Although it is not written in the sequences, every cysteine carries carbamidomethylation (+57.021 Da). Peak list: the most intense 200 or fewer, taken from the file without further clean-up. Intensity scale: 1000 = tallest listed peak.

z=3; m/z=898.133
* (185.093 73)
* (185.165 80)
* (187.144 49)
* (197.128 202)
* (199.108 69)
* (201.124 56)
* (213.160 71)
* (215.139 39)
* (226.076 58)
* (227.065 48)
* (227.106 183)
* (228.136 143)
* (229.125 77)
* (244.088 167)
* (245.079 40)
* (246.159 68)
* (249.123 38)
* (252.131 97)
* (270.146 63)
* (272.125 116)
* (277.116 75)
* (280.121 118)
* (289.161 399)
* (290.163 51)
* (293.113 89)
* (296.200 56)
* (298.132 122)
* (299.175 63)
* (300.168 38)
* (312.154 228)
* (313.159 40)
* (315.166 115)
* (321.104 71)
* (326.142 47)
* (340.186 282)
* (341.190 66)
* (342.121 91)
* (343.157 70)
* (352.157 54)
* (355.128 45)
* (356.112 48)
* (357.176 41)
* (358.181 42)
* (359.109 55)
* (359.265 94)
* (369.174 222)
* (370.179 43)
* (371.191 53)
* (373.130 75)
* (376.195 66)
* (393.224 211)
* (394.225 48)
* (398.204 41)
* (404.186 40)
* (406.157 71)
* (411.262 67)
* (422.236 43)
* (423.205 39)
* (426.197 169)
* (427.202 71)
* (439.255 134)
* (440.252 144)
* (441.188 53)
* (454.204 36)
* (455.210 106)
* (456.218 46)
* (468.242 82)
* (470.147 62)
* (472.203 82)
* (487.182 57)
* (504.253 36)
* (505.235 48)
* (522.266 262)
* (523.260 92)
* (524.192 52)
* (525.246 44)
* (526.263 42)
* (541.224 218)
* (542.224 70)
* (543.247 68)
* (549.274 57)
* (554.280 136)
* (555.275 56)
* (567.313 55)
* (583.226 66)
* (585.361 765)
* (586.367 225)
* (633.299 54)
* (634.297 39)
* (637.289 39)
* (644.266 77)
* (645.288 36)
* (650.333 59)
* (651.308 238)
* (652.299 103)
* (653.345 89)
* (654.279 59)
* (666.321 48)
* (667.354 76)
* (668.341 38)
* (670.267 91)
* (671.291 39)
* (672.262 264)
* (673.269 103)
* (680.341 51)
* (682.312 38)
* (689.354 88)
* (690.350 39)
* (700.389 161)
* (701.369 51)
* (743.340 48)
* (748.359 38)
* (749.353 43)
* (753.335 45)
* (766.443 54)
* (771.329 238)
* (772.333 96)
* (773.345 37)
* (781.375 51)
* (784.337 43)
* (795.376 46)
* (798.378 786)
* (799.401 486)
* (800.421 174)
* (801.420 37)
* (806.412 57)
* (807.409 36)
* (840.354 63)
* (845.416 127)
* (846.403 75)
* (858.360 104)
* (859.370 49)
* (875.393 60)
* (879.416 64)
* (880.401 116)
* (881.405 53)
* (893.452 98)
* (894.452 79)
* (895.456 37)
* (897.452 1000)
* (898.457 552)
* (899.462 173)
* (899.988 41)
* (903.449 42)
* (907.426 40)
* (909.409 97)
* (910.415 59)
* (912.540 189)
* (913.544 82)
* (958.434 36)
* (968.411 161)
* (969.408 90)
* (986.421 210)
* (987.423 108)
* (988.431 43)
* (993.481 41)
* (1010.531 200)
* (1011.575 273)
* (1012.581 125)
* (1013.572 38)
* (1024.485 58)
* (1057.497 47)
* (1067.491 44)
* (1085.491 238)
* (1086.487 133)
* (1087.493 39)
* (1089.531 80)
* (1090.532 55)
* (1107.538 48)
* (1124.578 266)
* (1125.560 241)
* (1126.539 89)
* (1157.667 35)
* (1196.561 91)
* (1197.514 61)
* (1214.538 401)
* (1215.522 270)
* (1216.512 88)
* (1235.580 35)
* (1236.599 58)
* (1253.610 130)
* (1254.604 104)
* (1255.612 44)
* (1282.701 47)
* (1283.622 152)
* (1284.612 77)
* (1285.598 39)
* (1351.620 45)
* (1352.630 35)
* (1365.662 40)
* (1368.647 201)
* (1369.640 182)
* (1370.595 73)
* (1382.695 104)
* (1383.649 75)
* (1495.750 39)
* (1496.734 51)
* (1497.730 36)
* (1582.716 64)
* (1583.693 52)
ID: [Acetyl]-DYVDHVSQVEPVDGVVLVDPELVK
Certainty: leaning
Ion assignments: 272.125 internal-VDG; 293.113 a2; 312.154 internal-PVD; 313.159 internal-PVD M+1; 315.166 internal-VSQ; 321.104 b2; 340.186 internal-PEL; 341.190 internal-PEL M+1; 357.176 internal-QVE; 359.265 y3; 369.174 internal-PVDG; 370.179 internal-PVDG M+1; 371.191 internal-VDGV; 439.255 internal-PELV; 455.210 internal-DPEL; 456.218 internal-DPEL M+1; 468.242 internal-PVDGV; 543.247 b9++; 567.313 internal-PVDGVV; 585.361 y5; 586.367 y5 M+1; 644.266 a5; 672.262 b5; 673.269 b5 M+1; 700.389 y6; 743.340 a6; 771.329 b6; 772.333 b6 M+1; 840.354 b7-H2O; 858.360 b7; 859.370 b7 M+1; 912.540 y8; 913.544 y8 M+1; 968.411 b8-H2O; 969.408 b8-H2O M+1; 986.421 b8; 987.423 b8 M+1; 988.431 b8 M+2; 1057.497 a9; 1067.491 b9-H2O; 1085.491 b9; 1086.487 b9 M+1; 1087.493 b9 M+2; 1197.514 b10-NH3; 1214.538 b10; 1582.716 b14

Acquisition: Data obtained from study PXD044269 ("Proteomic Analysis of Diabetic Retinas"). The sample is from Mus musculus. Experimental condition: strain: C57BL/6J; material: retina; extract: global proteome (no glycan enrichment). Proteins were cut into peptides with trypsin. MS2 spectra: HCD, acquired on LTQ Orbitrap Velos.